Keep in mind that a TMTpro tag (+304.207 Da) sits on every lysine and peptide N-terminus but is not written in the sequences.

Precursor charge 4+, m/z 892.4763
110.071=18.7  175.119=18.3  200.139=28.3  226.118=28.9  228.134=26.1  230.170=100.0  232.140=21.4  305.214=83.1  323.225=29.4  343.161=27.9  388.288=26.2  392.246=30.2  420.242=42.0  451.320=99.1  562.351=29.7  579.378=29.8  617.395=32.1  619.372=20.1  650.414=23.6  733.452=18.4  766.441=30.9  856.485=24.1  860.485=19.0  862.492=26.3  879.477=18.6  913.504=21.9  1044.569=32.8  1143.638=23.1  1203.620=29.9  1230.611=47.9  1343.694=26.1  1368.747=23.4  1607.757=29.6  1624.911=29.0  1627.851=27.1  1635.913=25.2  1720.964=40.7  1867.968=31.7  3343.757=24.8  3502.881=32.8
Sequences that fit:
1) SGLGFFYKDEDKPEDEM[Oxidation]AQK (fairly high)
Modifications: oxidation on M17 | Theoretical neutral mass: 3565.8757 Da | Bonds covered: 9 of 19 | Measured neutral mass: 3565.876 Da | Residues whose order the peaks leave open: G2-L3, Y7-D11, K12-M17
Fragment ions:
y1	451.320
intact tag	305.214
b11	1867.968
b5	766.441
b1	392.246
y8-CH4SO	1203.620
y2	579.378
b3	562.351
y5-CH4SO	862.492
GLG internal	228.134
y9-CH4SO	1635.913
y3	650.414
b6	913.504
b4	619.372
y4-CH4SO	733.452

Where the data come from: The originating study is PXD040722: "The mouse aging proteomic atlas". Sample: Mus musculus. The sample: strain: C57BL/6J; genotype: wild type; mixed in run: ages 6, 15, 24 and 30 months. Protein digestion was performed with trypsin. Spectrometer: Orbitrap Fusion Lumos.